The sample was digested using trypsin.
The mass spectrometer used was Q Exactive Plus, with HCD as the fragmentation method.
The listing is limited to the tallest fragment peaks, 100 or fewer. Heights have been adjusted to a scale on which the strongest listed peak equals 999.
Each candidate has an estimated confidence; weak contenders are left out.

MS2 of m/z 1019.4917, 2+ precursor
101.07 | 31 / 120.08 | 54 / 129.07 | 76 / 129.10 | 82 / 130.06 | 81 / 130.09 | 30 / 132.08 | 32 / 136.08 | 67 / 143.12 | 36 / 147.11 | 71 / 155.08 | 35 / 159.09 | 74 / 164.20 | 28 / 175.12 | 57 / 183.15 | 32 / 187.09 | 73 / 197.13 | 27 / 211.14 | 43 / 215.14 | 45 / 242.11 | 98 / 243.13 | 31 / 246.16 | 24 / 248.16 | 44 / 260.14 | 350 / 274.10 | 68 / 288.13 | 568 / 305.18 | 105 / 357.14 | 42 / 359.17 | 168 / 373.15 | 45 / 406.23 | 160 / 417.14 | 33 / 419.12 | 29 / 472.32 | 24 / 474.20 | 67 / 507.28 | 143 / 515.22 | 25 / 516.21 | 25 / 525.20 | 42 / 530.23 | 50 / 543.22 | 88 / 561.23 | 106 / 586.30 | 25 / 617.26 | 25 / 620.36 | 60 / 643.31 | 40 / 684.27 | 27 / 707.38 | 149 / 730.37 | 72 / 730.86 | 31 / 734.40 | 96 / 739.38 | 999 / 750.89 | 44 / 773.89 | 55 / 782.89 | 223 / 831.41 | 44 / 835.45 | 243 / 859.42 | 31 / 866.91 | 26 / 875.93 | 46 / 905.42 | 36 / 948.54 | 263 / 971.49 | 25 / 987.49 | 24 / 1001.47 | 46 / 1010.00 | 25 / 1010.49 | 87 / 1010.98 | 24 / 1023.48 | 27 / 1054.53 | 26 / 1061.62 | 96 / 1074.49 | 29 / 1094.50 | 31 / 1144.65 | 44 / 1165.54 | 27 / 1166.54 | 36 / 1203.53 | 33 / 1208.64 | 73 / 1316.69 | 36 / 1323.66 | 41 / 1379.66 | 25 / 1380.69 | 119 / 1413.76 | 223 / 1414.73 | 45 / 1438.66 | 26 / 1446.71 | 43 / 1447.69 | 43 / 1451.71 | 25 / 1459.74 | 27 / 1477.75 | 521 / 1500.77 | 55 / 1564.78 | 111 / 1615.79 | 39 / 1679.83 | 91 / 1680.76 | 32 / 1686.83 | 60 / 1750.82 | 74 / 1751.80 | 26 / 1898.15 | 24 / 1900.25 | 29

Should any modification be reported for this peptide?
Yes, record oxidation on M9.

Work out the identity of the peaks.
{"739.38": "y_14++", "288.13": "b_2+", "1477.75": "y_14+", "260.14": "a_2+", "948.54": "y_9+", "835.45": "y_8+", "1413.76": "y_14-CH4SO+", "782.89": "y_15++", "359.17": "b_3+", "406.23": "y_4+", "707.38": "y_14-CH4SO++", "507.28": "y_5+", "1380.69": "y_13+", "1564.78": "y_15+", "561.23": "b_5+", "305.18": "y_3+", "242.11": "internal-SPG", "734.40": "y_7+", "1061.62": "y_10+", "1679.83": "y_16+", "543.22": "b_5-H2O+", "1010.49": "precursor-H2O++", "129.10": "y_1-H2O+", "159.09": "W immonium", "1208.64": "y_11+", "730.37": "y_14-H2O++", "147.11": "y_1+", "274.10": "internal-ADS", "474.20": "b_4+", "620.36": "y_6+", "773.89": "y_15-H2O++", "530.23": "internal-PGDM[+15.9949]I", "875.93": "y_17++", "373.15": "internal-WAD", "215.14": "internal-LT", "248.16": "y_2+", "1144.65": "y_11-CH4SO+", "750.89": "y_15-CH4SO++", "831.41": "y_16-H2O++", "357.14": "internal-DSPG", "1323.66": "y_12+", "643.31": "internal-PGDM[+15.9949]IL", "155.08": "internal-PG", "1203.53": "b_11+", "417.14": "internal-PGDM[+15.9949]", "730.86": "y_14-NH3++", "130.09": "y_1-NH3+", "197.13": "internal-LT-H2O", "1459.74": "y_14-H2O+", "866.91": "y_17-H2O++", "987.49": "precursor-CH4SO++", "1010.98": "precursor-NH3++"}

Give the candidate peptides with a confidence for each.
TWADSPGDM[+15.9949]ILTNLTTGTK
Estimated probability: 99%
Alternatives: none close

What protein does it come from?
Oxysterol-binding protein (AXG93_2278s1210, A0A176WI65), residues 329 to 347; it is shared, with other genes numbering 1.

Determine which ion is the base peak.
Peak m/z 739.38 -> y_14++: the last 14 residues (PGDMILTNLTTGTK), charge 2+.